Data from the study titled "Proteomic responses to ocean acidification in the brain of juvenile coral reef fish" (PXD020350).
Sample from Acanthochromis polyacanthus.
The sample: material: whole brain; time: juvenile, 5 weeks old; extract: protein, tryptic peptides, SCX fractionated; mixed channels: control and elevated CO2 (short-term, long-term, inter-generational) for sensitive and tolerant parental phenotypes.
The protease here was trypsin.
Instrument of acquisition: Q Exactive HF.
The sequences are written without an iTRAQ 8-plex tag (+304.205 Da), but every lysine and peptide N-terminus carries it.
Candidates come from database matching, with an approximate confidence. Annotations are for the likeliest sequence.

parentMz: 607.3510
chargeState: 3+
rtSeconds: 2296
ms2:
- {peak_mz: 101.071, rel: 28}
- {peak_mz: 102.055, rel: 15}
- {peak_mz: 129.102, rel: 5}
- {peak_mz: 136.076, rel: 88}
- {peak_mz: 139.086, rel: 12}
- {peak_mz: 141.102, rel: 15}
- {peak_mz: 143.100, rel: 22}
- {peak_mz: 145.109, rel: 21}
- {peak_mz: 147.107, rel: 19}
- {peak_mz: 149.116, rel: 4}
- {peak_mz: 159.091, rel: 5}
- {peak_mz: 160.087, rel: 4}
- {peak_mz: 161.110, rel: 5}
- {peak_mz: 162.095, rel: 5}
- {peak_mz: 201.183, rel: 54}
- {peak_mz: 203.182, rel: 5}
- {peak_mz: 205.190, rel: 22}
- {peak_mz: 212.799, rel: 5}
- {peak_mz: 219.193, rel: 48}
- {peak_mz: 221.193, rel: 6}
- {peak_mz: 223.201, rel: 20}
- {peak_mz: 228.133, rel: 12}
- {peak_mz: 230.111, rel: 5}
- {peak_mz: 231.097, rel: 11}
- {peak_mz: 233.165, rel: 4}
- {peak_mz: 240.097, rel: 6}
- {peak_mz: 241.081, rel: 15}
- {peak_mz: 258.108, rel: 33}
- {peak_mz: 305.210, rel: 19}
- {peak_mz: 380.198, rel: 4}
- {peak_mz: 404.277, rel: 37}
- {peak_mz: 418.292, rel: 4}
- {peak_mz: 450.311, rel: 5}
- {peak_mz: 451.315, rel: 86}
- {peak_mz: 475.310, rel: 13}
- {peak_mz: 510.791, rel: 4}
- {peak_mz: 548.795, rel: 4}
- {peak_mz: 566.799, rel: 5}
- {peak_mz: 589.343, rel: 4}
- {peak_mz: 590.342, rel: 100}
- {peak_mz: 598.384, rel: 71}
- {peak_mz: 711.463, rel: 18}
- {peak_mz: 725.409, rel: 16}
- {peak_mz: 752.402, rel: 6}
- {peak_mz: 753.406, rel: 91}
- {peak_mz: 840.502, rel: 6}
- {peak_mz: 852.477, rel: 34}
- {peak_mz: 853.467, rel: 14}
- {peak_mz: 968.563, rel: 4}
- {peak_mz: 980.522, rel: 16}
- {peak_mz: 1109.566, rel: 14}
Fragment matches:
  101.071 immonium Q
  102.055 immonium E
  136.076 immonium Y
  228.133 int. VQ
  230.111 int. QE-28
  240.097 int. QE-18
  258.108 int. QE
  305.210 intact tag
  404.277 b1
  451.315 y1
  475.310 b2
  590.342 b3
  598.384 y2
  711.463 y3
  725.409 a4
  753.406 b4
  840.502 y4
  852.477 b5
  968.563 y5
  980.522 b6
  1109.566 b7
Top hit: VADYVQELFK, very high
PTMs: only the fixed ones
Error: -1.6 ppm
Intensity explained: 67%
Bonds covered: 9 of 9
Stretches of unproven order: none